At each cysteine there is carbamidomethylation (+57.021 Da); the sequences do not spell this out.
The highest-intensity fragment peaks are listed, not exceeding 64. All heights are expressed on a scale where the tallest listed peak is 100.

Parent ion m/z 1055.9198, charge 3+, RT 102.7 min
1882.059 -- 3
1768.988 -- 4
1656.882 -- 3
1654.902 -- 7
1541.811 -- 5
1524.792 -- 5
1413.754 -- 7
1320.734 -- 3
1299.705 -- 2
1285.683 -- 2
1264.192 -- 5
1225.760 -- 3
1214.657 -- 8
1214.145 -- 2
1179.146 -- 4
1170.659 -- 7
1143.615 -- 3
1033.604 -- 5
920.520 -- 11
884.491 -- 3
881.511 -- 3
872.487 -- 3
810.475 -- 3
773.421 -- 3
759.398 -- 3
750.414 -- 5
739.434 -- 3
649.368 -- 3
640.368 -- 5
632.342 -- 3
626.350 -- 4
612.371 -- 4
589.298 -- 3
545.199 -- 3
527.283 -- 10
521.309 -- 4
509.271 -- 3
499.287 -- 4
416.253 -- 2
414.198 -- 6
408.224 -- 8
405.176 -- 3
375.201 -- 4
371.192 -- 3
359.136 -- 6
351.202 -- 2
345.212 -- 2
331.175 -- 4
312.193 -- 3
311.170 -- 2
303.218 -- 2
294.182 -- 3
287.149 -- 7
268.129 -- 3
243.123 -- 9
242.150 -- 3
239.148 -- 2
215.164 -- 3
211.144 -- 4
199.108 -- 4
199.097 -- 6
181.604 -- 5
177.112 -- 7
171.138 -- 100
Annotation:
mz,ion
211.144,b2
242.150,int(VAA)
294.182,y2
312.193,b3
351.202,y3
371.192,int(EQL)
375.201,int(LGGF)
405.176,int(FEQ)
408.224,y4
414.198,int(PTSQ)
499.287,a5
509.271,b5-H2O
521.309,y5
527.283,b5
612.371,a6
626.350,int(PTSQLV)
632.342,y6-NH3
640.368,b6
649.368,y6
739.434,b7
750.414,y7
810.475,b8
881.511,b9
884.491,y16++
920.520,y9
1033.604,y10
1143.615,b21-NH3++
1170.659,y11
1214.145,y22++
1285.683,b12
1299.705,y12
1413.754,y13
1524.792,y14-NH3
1541.811,y14
1654.902,y15
Top candidate: LPTSQLVAAFEQLLLQNEHLGLTQLGGFK - 99%
Modified residues: none; Mass error: +4.5 ppm; Intensity explained: 43%; Backbone bonds with an ion: 22 of 28; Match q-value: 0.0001; From protein: Glutactin (Glt, P33438); Protein positions: 320-348; Species: Drosophila melanogaster; Measured neutral mass: 3164.738 Da; Residues whose order the peaks leave open: L1-P2, S4-Q5, F10-Q12, G21-L22, F28-K29

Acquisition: Biological source: Drosophila melanogaster. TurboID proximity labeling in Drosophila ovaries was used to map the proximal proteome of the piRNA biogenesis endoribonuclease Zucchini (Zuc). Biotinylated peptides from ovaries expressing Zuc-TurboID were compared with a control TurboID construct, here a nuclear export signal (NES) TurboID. Sample conditions: material: ovary; genotype: transgenic Zucchini-TurboID; treatment: bait: Zucchini-TurboID; extract: streptavidin-enriched biotinylated peptides. Digestion: trypsin. Spectra were acquired by HCD fragmentation; the instrument was Orbitrap Eclipse.